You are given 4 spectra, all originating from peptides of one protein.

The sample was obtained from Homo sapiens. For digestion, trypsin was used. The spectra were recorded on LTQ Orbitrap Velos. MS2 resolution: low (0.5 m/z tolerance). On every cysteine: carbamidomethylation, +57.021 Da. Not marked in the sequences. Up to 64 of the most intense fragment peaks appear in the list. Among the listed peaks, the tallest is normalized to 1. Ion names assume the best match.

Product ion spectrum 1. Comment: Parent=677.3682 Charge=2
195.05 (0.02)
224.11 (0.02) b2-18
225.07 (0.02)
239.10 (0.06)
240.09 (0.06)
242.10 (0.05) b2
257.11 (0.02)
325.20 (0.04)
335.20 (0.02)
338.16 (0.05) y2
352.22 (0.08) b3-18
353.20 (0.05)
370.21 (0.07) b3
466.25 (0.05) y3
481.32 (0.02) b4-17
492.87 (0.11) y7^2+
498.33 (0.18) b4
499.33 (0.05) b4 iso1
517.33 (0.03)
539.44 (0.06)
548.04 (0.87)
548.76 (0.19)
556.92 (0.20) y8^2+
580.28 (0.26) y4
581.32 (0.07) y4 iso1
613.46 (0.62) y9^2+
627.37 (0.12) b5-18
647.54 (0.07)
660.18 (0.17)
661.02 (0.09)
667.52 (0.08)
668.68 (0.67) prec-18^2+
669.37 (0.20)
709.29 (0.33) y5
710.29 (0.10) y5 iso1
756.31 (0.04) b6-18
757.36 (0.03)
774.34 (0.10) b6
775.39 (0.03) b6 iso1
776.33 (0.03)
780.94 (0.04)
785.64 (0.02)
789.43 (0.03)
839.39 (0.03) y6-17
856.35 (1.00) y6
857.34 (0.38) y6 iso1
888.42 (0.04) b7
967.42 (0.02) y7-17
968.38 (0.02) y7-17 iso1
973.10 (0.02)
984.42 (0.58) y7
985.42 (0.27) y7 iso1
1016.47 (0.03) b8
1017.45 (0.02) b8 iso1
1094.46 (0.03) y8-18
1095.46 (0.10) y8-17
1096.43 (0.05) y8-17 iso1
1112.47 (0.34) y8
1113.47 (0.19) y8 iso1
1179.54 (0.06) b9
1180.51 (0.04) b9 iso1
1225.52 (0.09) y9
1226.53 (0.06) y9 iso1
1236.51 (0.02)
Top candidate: KIQKFENQYR, 99%

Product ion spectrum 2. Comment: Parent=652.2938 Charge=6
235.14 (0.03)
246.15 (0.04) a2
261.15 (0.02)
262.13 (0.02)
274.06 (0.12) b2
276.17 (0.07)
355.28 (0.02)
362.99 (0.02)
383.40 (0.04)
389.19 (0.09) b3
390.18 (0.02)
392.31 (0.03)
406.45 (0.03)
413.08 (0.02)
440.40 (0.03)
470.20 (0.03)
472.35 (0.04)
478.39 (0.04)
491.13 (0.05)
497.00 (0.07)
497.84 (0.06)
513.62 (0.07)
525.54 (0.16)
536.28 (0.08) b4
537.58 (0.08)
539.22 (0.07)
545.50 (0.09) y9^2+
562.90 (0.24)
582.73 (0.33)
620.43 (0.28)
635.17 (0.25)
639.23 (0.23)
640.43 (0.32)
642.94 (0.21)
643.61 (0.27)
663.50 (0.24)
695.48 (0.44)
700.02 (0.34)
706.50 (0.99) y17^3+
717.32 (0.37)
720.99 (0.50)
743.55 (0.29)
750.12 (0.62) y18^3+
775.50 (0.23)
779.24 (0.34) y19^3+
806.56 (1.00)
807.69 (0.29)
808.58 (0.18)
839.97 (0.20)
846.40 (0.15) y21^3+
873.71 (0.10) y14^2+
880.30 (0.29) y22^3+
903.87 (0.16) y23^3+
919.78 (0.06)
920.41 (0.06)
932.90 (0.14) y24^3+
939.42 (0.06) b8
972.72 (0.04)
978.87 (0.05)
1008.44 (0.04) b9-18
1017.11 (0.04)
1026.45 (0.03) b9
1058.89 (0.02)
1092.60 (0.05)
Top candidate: SWDFGAFQSSSATDSSMEEIFQHLMAYHQEASKR, 99%

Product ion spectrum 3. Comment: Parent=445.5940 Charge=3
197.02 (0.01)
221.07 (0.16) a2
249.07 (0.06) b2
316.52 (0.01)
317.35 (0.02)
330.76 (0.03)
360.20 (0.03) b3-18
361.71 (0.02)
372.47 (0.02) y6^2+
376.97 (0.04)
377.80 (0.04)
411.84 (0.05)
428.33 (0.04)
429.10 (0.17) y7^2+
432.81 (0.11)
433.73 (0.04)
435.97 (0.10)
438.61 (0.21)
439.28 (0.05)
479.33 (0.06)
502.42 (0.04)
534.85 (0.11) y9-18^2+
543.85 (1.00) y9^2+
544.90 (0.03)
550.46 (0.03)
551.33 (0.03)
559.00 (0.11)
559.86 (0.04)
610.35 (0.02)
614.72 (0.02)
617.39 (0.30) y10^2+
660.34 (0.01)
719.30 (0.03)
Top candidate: TFETIVKQQIK, 98%

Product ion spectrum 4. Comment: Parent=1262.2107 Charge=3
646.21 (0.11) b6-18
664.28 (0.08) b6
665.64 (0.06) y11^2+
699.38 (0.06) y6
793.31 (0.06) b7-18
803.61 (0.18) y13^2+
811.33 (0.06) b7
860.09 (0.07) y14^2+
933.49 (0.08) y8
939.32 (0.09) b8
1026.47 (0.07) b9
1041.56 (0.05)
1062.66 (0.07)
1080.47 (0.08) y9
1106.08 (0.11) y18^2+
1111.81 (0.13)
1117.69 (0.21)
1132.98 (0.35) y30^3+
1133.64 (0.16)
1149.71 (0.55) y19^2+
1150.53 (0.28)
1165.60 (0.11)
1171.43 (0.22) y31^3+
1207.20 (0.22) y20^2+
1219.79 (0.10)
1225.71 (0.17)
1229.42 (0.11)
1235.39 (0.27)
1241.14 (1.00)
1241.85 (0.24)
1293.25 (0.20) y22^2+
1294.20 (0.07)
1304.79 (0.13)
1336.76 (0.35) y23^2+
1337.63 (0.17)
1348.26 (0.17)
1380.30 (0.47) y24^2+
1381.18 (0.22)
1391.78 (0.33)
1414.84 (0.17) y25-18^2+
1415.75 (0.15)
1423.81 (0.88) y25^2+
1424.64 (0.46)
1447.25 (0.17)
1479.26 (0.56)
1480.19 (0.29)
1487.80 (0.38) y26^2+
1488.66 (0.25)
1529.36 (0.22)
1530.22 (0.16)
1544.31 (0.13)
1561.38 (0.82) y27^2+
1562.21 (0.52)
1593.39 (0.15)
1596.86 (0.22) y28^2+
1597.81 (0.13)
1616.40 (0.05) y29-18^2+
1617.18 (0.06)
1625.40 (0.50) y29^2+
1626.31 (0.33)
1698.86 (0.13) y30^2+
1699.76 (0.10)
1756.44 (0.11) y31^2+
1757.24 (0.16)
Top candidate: SWDFGAFQSSSATDSSM(ox)EEIFQHLM(ox)AYHQEASK, 99%

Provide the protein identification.
Interferon-induced GTP-binding protein Mx1 (MX1, P20591).

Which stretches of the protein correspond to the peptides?
KIQKFENQYR (432-441), TFETIVKQQIK (453-463), SWDFGAFQSSSATDSSMEEIFQHLMAYHQEASK (558-590), SWDFGAFQSSSATDSSMEEIFQHLMAYHQEASKR (558-591).

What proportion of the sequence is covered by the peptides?
They account for 55 of the protein's 662 residues (8%).